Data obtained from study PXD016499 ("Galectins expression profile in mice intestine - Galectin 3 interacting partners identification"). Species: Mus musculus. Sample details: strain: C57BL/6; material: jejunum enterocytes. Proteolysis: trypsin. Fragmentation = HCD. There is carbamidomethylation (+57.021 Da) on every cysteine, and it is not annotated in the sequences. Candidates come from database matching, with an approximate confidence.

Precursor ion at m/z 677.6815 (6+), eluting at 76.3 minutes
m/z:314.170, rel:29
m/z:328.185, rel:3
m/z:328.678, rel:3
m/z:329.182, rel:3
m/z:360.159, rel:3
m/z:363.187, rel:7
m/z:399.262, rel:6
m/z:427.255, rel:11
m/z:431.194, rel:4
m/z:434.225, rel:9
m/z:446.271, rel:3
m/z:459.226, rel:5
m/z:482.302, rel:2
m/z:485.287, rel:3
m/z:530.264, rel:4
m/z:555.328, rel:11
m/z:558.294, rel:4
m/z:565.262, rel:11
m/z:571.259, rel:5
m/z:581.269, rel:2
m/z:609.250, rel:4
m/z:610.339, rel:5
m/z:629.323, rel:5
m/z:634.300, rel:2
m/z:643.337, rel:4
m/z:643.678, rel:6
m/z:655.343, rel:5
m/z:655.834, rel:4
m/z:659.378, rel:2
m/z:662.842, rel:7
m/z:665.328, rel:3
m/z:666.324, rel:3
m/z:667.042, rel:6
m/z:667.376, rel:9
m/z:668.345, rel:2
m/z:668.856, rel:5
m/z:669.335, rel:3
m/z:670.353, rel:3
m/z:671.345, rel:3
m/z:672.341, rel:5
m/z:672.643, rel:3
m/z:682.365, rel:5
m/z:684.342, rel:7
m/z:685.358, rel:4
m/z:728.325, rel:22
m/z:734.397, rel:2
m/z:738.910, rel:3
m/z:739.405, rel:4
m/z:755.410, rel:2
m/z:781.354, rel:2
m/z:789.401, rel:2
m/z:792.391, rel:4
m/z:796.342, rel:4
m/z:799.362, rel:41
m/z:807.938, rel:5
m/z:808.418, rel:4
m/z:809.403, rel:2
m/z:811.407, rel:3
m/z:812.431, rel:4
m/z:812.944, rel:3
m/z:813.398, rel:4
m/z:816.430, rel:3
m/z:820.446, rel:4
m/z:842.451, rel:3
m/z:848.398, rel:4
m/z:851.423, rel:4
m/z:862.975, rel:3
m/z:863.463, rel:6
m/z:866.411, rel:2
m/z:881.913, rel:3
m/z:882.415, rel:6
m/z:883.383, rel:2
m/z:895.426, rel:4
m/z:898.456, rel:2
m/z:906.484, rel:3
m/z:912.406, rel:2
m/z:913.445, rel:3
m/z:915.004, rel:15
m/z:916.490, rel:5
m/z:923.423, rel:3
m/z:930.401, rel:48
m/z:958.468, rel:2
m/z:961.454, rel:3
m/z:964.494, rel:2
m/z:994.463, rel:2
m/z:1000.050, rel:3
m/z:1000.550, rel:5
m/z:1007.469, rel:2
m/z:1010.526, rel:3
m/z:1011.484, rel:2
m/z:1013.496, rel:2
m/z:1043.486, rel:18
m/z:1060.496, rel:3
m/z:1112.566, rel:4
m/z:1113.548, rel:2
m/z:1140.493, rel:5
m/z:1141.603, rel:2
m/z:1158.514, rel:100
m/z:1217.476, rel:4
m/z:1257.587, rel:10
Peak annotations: 915.004: y15++, 667.376: y17+++ iso1, 684.342: b6, 882.415: b8-H2O, 667.042: y17+++, 610.339: y15+++, 807.938: y13++, 1000.550: y17++ iso1, 571.259: b5, 685.358: b12++, 813.398: b7, 851.423: y7, 1112.566: b10, 906.484: y15-NH3++, 881.913: b15++, 666.324: b6-H2O, 1000.050: y17++, 1060.496: b19++, 883.383: b8-NH3, 964.494: y8, 1013.496: b9, 734.397: y12++, 1141.603: y20-NH3++
Proposed sequence: FAHTNIESLVKEYDDNGEGITIFRPLHLANKFEDK - 0.90
Modified residues: none; Precursor mass error: +3.0 ppm; Explained intensity: 17%; Bond coverage: 14 of 34; From protein: Protein disulfide-isomerase A3 (Pdia3, P27773); Organism: Mus musculus; Observed mass: 4060.045 Da; Residues whose order the peaks leave open: F1-N5, S8-L9, K11-E12, Y13-D15, N16-E18, T21-I22, R24-H27, A29-K35